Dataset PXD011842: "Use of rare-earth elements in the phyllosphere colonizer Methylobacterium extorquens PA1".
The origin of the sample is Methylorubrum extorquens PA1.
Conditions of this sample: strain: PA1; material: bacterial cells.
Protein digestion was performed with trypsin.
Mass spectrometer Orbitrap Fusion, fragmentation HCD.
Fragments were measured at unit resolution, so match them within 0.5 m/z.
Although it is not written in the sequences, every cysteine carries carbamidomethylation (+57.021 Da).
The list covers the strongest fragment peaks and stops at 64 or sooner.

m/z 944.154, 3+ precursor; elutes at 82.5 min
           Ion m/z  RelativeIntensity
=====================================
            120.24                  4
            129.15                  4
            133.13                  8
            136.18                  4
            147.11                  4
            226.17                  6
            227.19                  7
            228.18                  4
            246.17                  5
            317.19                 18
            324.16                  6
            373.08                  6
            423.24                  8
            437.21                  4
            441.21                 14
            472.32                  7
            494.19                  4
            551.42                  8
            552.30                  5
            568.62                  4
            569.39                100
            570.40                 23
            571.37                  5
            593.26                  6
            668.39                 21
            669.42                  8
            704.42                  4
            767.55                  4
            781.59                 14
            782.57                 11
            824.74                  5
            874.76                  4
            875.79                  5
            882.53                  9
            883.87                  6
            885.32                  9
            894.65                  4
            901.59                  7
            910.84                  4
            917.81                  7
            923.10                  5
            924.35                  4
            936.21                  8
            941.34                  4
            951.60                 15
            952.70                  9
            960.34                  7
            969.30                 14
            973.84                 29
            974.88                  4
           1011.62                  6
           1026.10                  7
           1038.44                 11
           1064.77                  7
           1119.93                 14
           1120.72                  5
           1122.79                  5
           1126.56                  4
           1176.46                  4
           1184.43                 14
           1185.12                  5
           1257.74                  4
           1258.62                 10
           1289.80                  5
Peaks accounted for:
147.11 → y1
246.17 → y2
472.32 → y4
569.39 → y5
668.39 → y6
781.59 → y7
894.65 → y8
951.60 → y9
1064.77 → y10
973.84 → y19²⁺
1038.44 → y20²⁺
1119.93 → y21²⁺
1184.43 → y22²⁺
1257.74 → y23²⁺
317.19 → b3
593.26 → b5
885.32 → b7
883.87 → b16²⁺
969.30 → b18²⁺
551.42 → y5-H2O
120.24 → F immonium
136.18 → Y immonium
570.40 → y5 M+1
669.42 → y6 M+1
952.70 → y9 M+1
Proposed peptides: {"VGCFEYEPVRGATANDLGLLVPPEVK": "secure, 99%"}
Formula: C127H200N32O39S; Calculated mass: 2829.4371 Da; Intensity explained: 61%; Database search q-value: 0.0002; Source protein: Ribosomal protein uS12 methylthiotransferase RimO (rimO, A9W8D2); Residues: 338-363; Taxon: Methylorubrum extorquens; Residues whose order the peaks leave open: V1-C3, P8-D16, P23-E24